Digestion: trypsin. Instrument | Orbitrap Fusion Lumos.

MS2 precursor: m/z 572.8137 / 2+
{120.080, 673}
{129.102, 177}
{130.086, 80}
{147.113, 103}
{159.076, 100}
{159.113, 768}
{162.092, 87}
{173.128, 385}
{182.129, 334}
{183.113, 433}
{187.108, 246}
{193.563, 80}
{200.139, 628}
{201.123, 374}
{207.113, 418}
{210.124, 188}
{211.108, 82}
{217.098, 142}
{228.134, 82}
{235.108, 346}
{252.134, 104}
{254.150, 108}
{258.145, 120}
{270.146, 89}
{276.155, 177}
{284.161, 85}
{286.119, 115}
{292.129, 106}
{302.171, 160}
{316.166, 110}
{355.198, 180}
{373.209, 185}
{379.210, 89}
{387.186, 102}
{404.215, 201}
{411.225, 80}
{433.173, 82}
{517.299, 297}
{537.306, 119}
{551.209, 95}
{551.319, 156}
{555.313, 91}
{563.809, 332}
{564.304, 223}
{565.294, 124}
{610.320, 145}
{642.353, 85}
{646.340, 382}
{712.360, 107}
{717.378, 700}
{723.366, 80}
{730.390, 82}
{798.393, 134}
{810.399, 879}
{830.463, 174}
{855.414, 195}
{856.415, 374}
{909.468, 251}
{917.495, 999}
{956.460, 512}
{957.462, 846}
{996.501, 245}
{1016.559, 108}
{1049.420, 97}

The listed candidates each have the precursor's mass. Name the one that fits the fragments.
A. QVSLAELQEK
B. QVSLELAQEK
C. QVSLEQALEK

Choice A, QVSLAELQEK. b and y ions that find a matching peak: 10 for A, 8 for B and 7 for C.

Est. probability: 99%
Peak annotations:
- y1-H2O, 129.102
- y1-NH3, 130.086
- y1, 147.113
- a2, 200.139
- b2-H2O, 210.124
- b2-NH3, 211.108
- b2, 228.134
- y2-H2O, 258.145
- y2, 276.155
- y3-NH3, 387.186
- y3, 404.215
- b4-NH3, 411.225
- y4, 517.299
- prec-H2O++, 563.809
- prec-NH3++, 564.304
- b6-H2O, 610.320
- y5, 646.340
- y6, 717.378
- y7, 830.463
- y8, 917.495
- y9, 1016.559
Probable co-eluting peptide: SVTGSFGQGFR (2+), giving b2 187.108, y3 379.210, y7 798.393, y8 855.414, y9 956.460